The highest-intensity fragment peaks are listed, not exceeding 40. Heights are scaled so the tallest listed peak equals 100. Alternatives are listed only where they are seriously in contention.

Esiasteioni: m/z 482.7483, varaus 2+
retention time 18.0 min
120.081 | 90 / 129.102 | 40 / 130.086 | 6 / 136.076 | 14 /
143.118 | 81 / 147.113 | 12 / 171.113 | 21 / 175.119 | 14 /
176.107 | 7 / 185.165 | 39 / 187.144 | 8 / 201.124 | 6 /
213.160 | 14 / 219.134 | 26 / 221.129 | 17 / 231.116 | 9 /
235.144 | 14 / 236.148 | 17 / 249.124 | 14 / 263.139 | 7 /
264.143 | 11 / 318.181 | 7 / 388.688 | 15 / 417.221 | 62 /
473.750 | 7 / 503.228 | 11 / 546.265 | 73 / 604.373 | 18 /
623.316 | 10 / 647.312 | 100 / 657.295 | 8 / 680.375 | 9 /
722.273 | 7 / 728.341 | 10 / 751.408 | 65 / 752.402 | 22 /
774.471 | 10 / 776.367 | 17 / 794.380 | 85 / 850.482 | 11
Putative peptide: GIFTEGANR [99%]
Modifications: none; Chemical formula: C41H65N13O14; Precursor mass error: +4.8 ppm; Explained intensity: 59%; Bond coverage: 5 of 8; Species: Methanococcus maripaludis; Measured neutral mass: 963.482 Da; Residues whose order the peaks leave open: G1-I2, G6-N8
Ion assignments: 175.12 = y1 | 417.22 = y4 | 546.27 = y5 | 647.31 = y6 | 794.38 = y7 | 171.11 = b2 | 318.18 = b3 | 776.37 = y7-H2O | 388.69 = y7-H2O++ | 143.12 = a2 | 221.13 = internal FT-CO | 249.12 = internal FT | 120.08 = F immonium

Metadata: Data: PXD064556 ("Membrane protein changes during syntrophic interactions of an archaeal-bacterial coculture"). Organisms in this study: Nitratidesulfovibrio vulgaris str. Hildenborough and Methanococcus maripaludis S2. Experimental condition: treatment: monoculture; material: whole cells; medium: CCMA medium, anaerobic, 37 °C; time: stationary phase. Protease used: trypsin. MS instrument: Orbitrap Exploris 480 | fragmentation: HCD.